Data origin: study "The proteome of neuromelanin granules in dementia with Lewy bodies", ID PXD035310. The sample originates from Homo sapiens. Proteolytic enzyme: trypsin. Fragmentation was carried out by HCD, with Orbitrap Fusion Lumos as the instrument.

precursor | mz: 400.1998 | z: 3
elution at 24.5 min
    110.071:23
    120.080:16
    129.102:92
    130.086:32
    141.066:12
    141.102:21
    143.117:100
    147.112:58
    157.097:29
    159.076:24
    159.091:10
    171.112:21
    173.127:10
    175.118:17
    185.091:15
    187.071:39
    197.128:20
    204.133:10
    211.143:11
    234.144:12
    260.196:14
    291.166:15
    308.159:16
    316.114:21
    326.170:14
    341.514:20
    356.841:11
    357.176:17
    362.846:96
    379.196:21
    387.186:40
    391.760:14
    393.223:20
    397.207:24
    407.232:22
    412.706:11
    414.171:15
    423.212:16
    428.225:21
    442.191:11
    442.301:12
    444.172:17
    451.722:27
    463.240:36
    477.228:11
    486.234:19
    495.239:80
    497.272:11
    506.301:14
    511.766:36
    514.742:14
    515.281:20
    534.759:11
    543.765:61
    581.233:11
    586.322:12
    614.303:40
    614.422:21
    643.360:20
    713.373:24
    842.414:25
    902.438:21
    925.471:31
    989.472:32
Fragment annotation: 147.112 -> y1 +K; 234.144 -> y2 +S; 428.225 -> y3 +H[Carbamidomethyl]; 614.303 -> y4 +W; 713.373 -> y5 +V; 842.414 -> y6 +E; 486.234 -> y7++ +E; 514.742 -> y8++ +G; 171.112 -> b2 +AV; 357.176 -> b4 +GE; 129.102 -> y1-H2O; 130.086 -> y1-NH3; 412.706 -> y6-H2O++; 477.228 -> y7-H2O++; 143.117 -> a2; 316.114 -> internal GEE; 110.071 -> imm(H); 159.091 -> imm(W)
First choice: AVGEEVWH[Carbamidomethyl]SK (70%)